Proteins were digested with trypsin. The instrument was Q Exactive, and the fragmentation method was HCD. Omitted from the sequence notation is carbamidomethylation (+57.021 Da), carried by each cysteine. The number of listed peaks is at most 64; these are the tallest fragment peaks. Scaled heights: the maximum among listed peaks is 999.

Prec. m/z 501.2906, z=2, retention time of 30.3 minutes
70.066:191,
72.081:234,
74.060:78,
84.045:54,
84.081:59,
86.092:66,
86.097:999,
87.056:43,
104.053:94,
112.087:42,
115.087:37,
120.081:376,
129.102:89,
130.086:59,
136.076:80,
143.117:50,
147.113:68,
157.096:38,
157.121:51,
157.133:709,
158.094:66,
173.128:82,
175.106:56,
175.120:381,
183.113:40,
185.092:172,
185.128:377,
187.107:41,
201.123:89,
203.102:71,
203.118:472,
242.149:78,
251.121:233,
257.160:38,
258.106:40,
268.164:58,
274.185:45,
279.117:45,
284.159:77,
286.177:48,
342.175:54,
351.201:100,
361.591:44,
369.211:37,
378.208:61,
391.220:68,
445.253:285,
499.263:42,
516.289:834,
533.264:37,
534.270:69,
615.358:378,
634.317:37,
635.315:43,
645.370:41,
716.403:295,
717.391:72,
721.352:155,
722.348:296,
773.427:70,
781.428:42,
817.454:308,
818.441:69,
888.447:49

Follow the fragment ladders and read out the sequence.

Precursor m/z 501.2906, charge 2+, neutral mass 1000.567 Da.

Start at 19.018 (water plus a proton) and follow the y series from the C-terminus:
y1 175.120: +156.102 = R
y2 274.185: +99.065 = V
y4 445.253: +171.068 = possibly G + N (order not shown)
y5 516.289: +71.036 = A
y6 615.358: +99.069 = V
y7 716.403: +101.045 = T
y8 817.454: +101.051 = T
Going from the last y ion to the whole peptide (MH+): 184.12 = possibly A + L/I (order not shown)

b-ion series, N-terminus onward, starting at 1.007 (a proton):
b2 185.128: +184.121 = possibly A + L/I (order not shown)
b3 286.177: +101.049 = T

From these steps alone: [gap 184.121]TTVA[gap 171.068]VR.

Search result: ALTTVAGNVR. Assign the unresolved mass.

Gap 184.121 -> AL (184.121)
Gap 171.068 -> GN (171.064)
Total: 1000.567 Da calculated, 1000.567 Da from the precursor.

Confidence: 0.99
Annotated peaks: immonium L/I (86.097), y5 (516.289), a2 (157.133), y1 (175.120), y6 (615.358), b2 (185.128), y8 (817.454), y7 (716.403), y4 (445.253), immonium V (72.081), int. TT-H2O (185.092), int. TV (201.123), int. TV-CO (173.128), immonium T (74.060), int. TT (203.102), y1-NH3 (158.094), b3-H2O (268.164), int. VAGN (342.175), b3 (286.177), y2 (274.185), immonium N (87.056), y5-NH3 (499.263), immonium R-NH3 (112.087), int. TV-H2O (183.113), y2-NH3 (257.160), b4-H2O (369.211)